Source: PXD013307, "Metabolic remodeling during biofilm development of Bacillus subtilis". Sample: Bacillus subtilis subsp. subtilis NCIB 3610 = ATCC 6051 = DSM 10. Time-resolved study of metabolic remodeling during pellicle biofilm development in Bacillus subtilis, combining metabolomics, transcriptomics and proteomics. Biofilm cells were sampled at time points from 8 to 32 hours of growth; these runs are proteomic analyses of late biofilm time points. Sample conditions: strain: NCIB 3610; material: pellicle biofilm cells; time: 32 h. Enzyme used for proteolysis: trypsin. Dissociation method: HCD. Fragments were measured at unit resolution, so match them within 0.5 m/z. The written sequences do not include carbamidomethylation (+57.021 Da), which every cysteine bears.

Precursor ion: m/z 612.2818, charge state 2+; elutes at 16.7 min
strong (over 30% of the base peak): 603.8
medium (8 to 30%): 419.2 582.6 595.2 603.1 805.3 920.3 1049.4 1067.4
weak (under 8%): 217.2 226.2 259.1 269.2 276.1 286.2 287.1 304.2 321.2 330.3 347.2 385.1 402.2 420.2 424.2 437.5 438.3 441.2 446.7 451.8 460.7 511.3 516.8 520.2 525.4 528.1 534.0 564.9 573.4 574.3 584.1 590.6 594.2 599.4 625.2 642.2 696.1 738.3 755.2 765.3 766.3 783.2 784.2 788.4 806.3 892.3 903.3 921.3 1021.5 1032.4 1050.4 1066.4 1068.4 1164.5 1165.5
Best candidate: RFDYNSHER
Match confidence: very high, 99%
PTMs: none
Theoretical neutral mass: 1222.5479 Da
Share of listed intensity explained: 34%
Bonds covered: 5 of 8
From protein: ATP-dependent protease PrkA (prkA, P39134)
Species: Bacillus subtilis
Precursor neutral mass: 1222.549 Da
Order not fixed by the main ion series: F2-D3, N5-S6, H7-E8
Matched peaks:
ion	m/z
y3	441.2
y5	642.2
y6	805.3
y8	1067.4
b3	419.2
b8	1049.4
y3-NH3	424.2
b3-NH3	402.2
b6-H2O	765.3
b6-NH3	766.3
b8-NH3	1032.4
a2	276.1
a8	1021.5
y7 or b7	920.3
precursor-H2O++	603.1
b3 isotope	420.2
y6 isotope	806.3
y8 isotope	1068.4